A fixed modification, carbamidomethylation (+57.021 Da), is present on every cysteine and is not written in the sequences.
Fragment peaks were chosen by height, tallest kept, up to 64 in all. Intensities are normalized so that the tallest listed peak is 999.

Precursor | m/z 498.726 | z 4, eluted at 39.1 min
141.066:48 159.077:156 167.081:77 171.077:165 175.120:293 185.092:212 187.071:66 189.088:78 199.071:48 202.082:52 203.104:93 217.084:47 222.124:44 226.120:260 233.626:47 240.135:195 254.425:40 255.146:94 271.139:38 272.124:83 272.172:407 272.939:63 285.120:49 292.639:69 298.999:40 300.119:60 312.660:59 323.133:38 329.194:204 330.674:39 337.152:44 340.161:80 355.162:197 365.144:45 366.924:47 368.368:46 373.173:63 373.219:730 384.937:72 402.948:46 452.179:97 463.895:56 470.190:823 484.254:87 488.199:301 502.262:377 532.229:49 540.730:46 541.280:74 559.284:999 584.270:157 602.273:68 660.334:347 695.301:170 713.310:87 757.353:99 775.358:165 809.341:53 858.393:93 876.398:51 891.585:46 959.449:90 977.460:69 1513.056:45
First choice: EKDDPQNSTTTDTGETPR
P(correct): 99%
Alternative assignments: nothing close
Elemental formula: C78H126N24O37; Calculated mass: 1990.8716 Da; Explained intensity: 81%; Protein match: Colicin I receptor (cirA, P17315); Location: 211-228; Precursor neutral mass: 1990.875 Da
Peak labels: 175.120 y1, 272.172 y2, 373.219 y3, 502.262 y4, 559.284 y5, 660.334 y6, 330.674 y6^2, 775.358 y7, 876.398 y8, 977.460 y9, 373.173 b3, 488.199 b4, 713.310 b6, 255.146 y2-NH3, 484.254 y4-H2O, 541.280 y5-H2O, 271.139 y5-H2O^2, 757.353 y7-H2O, 858.393 y8-H2O, 959.449 y9-H2O, 240.135 b2-H2O, 355.162 b3-H2O, 470.190 b4-H2O, 695.301 b6-H2O, 809.341 b7-H2O, 141.066 int. TG-H2O, 159.077 int. TG, 171.077 int. ST-H2O, 185.092 int. TT-H2O, 187.071 int. GE, 189.088 int. ST, 199.071 int. TD-H2O, 202.082 int. NS, 203.104 int. TT, 217.084 int. TD, 226.120 int. PQ, 340.161 int. PQN

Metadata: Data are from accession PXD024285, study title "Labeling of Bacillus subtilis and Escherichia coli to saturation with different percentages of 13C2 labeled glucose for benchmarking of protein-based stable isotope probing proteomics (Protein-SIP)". The study covers Escherichia coli and Bacillus subtilis subsp. subtilis 6051-HGW. Sample conditions: strain: K12; material: cells; medium: M9 minimal medium with glucose; treatment: glucose-2-13C labeling; dose: 0% 13C2 glucose (natural abundance). Protease: trypsin. Which instrument and fragmentation? Q Exactive Plus and HCD.